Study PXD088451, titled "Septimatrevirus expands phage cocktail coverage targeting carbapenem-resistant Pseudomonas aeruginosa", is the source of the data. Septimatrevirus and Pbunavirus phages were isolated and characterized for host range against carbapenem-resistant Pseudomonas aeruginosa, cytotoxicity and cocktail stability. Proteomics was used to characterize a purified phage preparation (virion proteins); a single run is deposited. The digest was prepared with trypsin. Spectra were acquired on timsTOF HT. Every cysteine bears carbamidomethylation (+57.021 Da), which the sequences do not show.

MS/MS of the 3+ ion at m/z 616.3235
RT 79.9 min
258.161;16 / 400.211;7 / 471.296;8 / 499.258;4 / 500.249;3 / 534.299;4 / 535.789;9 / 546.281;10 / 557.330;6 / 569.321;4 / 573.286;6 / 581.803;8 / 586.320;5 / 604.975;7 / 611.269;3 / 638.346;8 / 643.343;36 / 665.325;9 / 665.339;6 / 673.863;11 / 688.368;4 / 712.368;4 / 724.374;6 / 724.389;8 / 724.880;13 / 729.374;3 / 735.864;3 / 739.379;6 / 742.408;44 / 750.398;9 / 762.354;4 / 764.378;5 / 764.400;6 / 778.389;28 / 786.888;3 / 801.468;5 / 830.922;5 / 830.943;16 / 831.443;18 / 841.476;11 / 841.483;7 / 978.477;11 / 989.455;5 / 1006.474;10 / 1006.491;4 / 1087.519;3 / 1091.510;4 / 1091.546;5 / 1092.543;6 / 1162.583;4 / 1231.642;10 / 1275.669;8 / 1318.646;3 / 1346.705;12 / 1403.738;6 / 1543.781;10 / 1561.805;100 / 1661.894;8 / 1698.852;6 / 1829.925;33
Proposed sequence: no peptide assigned
Neutral mass: 1845.949 Da